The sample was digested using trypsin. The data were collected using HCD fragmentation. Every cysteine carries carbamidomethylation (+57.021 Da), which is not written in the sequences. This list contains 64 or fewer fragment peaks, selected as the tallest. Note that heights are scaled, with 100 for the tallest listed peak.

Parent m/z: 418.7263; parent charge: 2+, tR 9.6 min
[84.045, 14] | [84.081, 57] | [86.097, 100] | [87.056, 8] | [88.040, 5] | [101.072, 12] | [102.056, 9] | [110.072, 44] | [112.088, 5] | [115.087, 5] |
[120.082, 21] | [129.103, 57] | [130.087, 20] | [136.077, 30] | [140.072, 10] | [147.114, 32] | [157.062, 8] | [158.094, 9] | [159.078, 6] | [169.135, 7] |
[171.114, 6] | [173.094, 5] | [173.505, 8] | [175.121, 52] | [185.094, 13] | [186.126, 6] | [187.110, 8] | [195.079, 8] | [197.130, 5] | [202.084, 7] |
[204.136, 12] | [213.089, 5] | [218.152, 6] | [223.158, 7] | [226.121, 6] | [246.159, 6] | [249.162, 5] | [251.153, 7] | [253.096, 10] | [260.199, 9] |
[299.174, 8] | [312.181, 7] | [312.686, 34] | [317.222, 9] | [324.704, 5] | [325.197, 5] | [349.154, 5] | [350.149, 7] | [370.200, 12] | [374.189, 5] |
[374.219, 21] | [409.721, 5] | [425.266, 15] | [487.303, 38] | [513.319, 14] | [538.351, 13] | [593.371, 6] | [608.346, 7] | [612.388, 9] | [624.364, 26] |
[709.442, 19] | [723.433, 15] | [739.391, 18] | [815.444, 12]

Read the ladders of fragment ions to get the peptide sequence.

For the precursor at m/z 418.7263 in charge state 2+, the neutral mass is 835.438 Da.

For the y series, read from the C-terminus and start from water plus a proton (19.018):
y1 175.121: +156.103 = R
y2 246.159: +71.038 = A
y3 374.219: +128.060 = Q
y4 487.303: +113.084 = L/I
y5 624.364: +137.061 = H
y6 739.391: +115.027 = D
What is left from the last y ion to MH+: 97.05 = P

b ladder (N-terminus first), start = proton (1.007):
b2 213.089: +212.082 = possibly D + P (order not shown)
b3 350.149: +137.060 = H

Peptide match PDHLQAR; calc. mass 835.430 Da. Note that the steps do not separate L from I.

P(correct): 99%
Fragment ions: 84.045: imm(Q-NH3); 86.097: imm(L/I); 88.040: imm(D); 101.072: imm(Q); 110.072: imm(H); 112.088: imm(R-NH3); 158.094: y1-NH3+; 175.121: y1+; 185.094: a2+; 195.079: b2-H2O+; 213.089: b2+; 223.158: internal-HL-CO; 246.159: y2+; 251.153: internal-HL; 253.096: internal-DH; 312.686: y5++; 350.149: b3+; 370.200: y6++; 374.219: y3+; 409.721: parent-H2O++; 487.303: y4+; 624.364: y5+; 739.391: y6+